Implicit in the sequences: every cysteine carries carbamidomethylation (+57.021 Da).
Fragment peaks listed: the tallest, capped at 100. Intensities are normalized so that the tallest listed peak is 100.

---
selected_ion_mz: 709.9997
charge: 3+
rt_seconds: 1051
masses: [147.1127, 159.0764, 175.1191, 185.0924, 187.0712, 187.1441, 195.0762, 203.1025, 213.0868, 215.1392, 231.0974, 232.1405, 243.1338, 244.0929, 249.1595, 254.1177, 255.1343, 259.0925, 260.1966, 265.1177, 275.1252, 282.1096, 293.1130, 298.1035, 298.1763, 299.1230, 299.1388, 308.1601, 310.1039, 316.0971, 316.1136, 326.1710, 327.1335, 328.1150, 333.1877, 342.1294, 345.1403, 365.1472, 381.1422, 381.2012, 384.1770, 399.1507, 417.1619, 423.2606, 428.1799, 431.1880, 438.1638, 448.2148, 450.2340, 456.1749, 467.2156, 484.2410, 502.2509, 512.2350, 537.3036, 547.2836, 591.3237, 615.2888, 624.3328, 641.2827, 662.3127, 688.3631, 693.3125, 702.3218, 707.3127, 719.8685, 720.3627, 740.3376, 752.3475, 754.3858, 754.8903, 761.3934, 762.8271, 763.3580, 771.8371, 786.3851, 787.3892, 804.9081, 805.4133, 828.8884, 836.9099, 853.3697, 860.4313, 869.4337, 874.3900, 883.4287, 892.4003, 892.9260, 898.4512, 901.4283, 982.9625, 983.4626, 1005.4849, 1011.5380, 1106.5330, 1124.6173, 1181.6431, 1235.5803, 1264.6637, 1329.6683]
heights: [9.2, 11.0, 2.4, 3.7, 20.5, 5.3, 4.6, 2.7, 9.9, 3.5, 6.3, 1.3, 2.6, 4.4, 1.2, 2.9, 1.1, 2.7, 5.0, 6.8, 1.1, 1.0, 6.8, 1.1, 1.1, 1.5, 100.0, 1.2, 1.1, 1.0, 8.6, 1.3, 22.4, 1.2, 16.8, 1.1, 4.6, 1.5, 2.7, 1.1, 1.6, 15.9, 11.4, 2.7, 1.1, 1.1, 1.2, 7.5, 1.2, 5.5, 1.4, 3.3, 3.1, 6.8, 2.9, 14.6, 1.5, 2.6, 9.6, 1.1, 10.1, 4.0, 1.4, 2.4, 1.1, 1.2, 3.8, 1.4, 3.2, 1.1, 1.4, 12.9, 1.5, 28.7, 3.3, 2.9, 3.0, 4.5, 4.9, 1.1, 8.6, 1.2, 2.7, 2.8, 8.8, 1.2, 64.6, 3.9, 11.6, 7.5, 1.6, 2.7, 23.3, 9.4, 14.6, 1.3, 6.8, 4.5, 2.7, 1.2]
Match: YYETDQM(+15.99)GIIHHSNYIK (99%)
Chemical formula: C95H138N24O30S
Bonds covered: 14 of 16
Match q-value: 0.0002
Protein: Acyl-CoA thioester hydrolase, YbgC/YbaW family (RIL182_03092, C7GEY4)
Peaks accounted for: y1 (147.1127); y2 (260.1966); y3 (423.2606); y4 (537.3036); y5 (624.3328); y6 (761.3934); y6++ (381.2012); y7 (898.4512); y8 (1011.5380); y9 (1124.6173); y10 (1181.6431); y10++ (591.3237); y13++ (786.3851); y14++ (836.9099); y15++ (901.4283); y16++ (982.9625); b2 (327.1335); b3 (456.1749); b14++ (853.3697); y12-H2O++ (719.8685); y12-NH3++ (720.3627); y13-CH4SO++ (754.3858); y14-CH4SO++ (804.9081); y15-CH4SO++ (869.4337); y15-NH3++ (892.9260); b3-H2O (438.1638); a2 (299.1388); a3 (428.1799); internal TDQ (345.1403); internal SNY (365.1472); y13-CH4SO++ isotope (754.8903); y14-CH4SO++ isotope (805.4133); y16++ isotope (983.4626)

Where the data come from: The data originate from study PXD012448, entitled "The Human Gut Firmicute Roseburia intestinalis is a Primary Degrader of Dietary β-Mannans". The material is from Roseburia intestinalis L1-82. Conditions of this sample: strain: L1-82; genome: PRJNA30005; medium: YCFA with 0.5% acetylated galactoglucomannan; time: mid-exponential phase. Proteins were subjected to digestion with trypsin. Instrument = Q Exactive; fragmentation = HCD.